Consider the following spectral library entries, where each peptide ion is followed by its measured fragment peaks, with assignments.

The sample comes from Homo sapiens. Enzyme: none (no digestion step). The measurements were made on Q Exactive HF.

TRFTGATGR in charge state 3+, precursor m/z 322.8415
70.066   74 / 74.061   511 a1 / 83.654   44 / 83.667   292 / 84.045   122
86.097   49 / 98.985   328 / 110.072   45 / 112.087   52 R-NH3 immonium / 120.081   393 F immonium
130.704   55 / 130.716   109 / 130.729   297 / 130.739   72 / 130.745   52
158.093   150 y1-NH3 / 167.098   143 y3++ / 175.119   220 y1 / 176.107   51 / 193.611   64 y4-H2O++
201.135   53 / 210.951   83 / 211.411   58 / 215.114   72 y2-NH3 / 221.129   151
222.122   139 y5-H2O++ / 225.651   173 / 230.637   150 / 232.141   380 y2 / 241.130   294 b2-NH3
244.635   71 b4-H2O++ / 258.157   296 b2 / 259.148   79 / 289.161   48 y8+++ / 305.028   58
305.117   99 / 315.176   49 y3-H2O / 316.161   62 y3-NH3 / 333.188   1000 y3 / 343.172   168
377.229   129 a3 / 386.216   229 y4-H2O / 404.226   391 y4 / 408.219   122 / 424.231   50 y8-H2O++
443.236   403 y5-H2O / 461.247   534 y5 / 478.279   248 a4 / 488.264   53 b4-H2O / 506.272   74 b4
519.267   137 / 522.934   53 / 535.296   91 a5 / 545.283   103 b5-H2O / 563.296   626 b5
606.337   125 a6 / 634.330   240 b6 / 727.006   45 / 774.085   47 / 796.071   50
863.093   49 / 869.570   47 / 930.490   173 / 948.503   85
ID confidence: 99%